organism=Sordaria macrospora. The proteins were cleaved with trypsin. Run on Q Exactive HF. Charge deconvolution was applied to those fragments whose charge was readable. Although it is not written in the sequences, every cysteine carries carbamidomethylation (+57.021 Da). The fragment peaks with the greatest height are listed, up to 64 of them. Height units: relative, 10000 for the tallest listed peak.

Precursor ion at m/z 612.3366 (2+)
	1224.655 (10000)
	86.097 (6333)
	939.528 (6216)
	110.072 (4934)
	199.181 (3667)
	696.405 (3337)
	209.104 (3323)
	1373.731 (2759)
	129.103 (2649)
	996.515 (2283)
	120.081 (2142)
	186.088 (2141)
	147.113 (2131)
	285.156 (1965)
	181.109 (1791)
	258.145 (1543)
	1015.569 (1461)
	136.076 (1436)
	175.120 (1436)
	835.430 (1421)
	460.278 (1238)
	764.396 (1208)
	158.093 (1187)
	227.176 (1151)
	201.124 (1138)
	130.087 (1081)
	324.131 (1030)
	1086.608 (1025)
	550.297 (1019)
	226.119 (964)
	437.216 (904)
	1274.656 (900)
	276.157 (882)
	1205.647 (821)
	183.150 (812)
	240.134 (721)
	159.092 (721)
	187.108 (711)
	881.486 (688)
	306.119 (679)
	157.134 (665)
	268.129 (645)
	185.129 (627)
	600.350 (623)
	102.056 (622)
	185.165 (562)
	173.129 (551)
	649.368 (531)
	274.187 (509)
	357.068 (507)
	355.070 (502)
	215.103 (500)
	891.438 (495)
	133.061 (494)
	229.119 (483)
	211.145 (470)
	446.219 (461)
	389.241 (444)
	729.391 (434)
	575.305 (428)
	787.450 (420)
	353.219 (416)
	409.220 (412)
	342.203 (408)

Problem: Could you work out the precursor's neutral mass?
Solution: 1222.659 Da; that is (m/z − 1.00728) times 2.

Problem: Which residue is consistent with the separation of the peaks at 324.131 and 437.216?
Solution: A gap of 113.085 fits leucine or isoleucine (L/I), residue mass 113.084.

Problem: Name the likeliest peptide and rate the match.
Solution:
1. HADILVDALEK, almost certain, 99%

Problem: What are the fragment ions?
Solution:
y1: 147.11
y2: 276.16
y3: 389.24
y4: 460.28
y5: 575.31
y9: 1015.57
y10: 1086.61
b2: 209.10
b3: 324.13
b4: 437.22
b5: 550.30
b6: 649.37
b7: 764.40
b8: 835.43
y1-18: 129.10
y1-17: 130.09
y2-18: 258.15
b3-18: 306.12
a2: 181.11
a4: 409.22
int(DIL): 342.20
imm(L/I): 86.10
imm(E): 102.06
imm(H): 110.07

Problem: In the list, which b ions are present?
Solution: b2, b3, b4, b5, b6, b7 and b8.

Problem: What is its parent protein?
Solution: 4-aminobutyrate aminotransferase (SMACR_01953, A0A8S8ZN27), residues 500 to 510.

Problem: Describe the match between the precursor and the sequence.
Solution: Calculation gives m/z 612.3352, hence an error of +2.4 ppm.